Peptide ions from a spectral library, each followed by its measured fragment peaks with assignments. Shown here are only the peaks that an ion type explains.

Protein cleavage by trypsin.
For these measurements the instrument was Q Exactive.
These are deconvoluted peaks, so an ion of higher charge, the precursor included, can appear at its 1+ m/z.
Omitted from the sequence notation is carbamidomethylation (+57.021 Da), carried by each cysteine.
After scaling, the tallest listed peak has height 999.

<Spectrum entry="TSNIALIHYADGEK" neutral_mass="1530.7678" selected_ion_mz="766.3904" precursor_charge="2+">
<m_z>110.071 129.102 130.086 136.075 147.112 161.091 171.076 185.129 187.071 189.086 200.139 202.082 228.133 251.149 273.135 275.135 285.118 299.170 301.128 303.129 315.166 333.176 364.232 386.203 388.219 412.252 414.213 416.213 435.268 448.202 469.238 470.227 487.193 487.252 519.239 523.267 682.301 801.343 819.359 932.440 1045.529 1116.560 1531.777</m_z>
<relInt>299 222 234 80 406 235 118 131 56 252 407 225 225 105 70 120 232 168 120 801 107 526 85 79 283 53 69 214 123 170 120 155 177 179 344 58 533 102 822 580 516 999 277</relInt>
<assignment>"imm(H)" "y_1-H2O" "y_1-NH3" "imm(Y)" "y_1" "a_2" "b_2-H2O" "int(IA)" "int(AD)" "b_2" "int(NI-CO)" "int(SN)" "int(NI)" "int(IH)" "int(HY-CO)" "a_3" "b_3-H2O" "int(NIA)" "int(HY)" "b_3" "y_3-H2O" "y_3" "int(LIH)" "int(SNIA)" "a_4" "int(NIAL)" "int(IHY)" "b_4" "int(ALIH)" "y_4" "b_5-H2O" "b_5-NH3" "int(HYAD)" "b_5" "y_5" "y_9(2+)" "y_6" "y_7-H2O" "y_7" "y_8" "y_9" "y_10" "prec"</assignment>
</Spectrum>
Confidence in the match: 99%

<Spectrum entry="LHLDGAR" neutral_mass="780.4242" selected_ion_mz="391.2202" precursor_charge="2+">
<m_z>110.071 112.087 158.092 175.118 223.154 251.149 286.147 303.176 364.236 418.202 531.285 668.344</m_z>
<relInt>999 44 164 436 396 926 42 993 53 251 805 915</relInt>
<assignment>"imm(H)" "imm(R-NH3)" "y_1-NH3" "y_1" "a_2" "b_2" "y_3-NH3" "y_3" "b_3" "y_4" "y_5" "y_6"</assignment>
</Spectrum>
Confidence in the match: 98%